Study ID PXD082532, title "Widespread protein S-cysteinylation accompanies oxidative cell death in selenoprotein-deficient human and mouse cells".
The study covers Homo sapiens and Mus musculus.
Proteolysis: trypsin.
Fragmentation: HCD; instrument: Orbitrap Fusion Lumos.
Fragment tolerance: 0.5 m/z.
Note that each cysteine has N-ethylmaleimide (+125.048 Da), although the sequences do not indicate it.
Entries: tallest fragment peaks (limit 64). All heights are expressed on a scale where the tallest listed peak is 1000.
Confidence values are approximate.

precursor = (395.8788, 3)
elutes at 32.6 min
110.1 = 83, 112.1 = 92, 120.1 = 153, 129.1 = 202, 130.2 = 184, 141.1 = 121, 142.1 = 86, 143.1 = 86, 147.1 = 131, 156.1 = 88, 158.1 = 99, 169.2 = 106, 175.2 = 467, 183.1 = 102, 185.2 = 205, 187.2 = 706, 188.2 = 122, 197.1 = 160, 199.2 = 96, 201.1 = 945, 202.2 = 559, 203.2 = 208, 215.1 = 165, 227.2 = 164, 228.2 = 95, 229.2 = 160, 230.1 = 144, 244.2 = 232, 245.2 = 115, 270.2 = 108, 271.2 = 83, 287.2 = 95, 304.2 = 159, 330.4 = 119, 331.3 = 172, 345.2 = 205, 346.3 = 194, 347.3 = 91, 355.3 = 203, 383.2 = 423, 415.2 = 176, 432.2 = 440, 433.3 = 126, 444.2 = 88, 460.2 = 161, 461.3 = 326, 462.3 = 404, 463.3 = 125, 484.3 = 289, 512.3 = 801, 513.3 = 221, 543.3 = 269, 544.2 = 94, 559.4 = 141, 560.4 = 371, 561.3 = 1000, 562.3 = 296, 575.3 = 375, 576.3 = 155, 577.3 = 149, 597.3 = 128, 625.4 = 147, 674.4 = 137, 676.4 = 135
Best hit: (+42.01)-RALELEQER 0.85
PTMs: acetylation on the N-terminus; Elemental formula: C49H84N16O18; Calculated mass: 1184.6150 Da; Mass error: -0.3 ppm; Share of listed intensity explained: 33%; Cleavages seen: 8 of 8; Order not shown by the fragments: none
Fragment assignments: 561.3 is y4, 512.3 is b4, 175.2 is y1, 432.2 is y3, 383.2 is b3, 562.3 is y4 13C, 513.3 is b4 13C, 355.3 is a3, 304.2 is y2, 625.4 is b5, 674.4 is y5, 433.3 is y3 13C, 270.2 is b2, 199.2 is b1, 287.2 is y2-NH3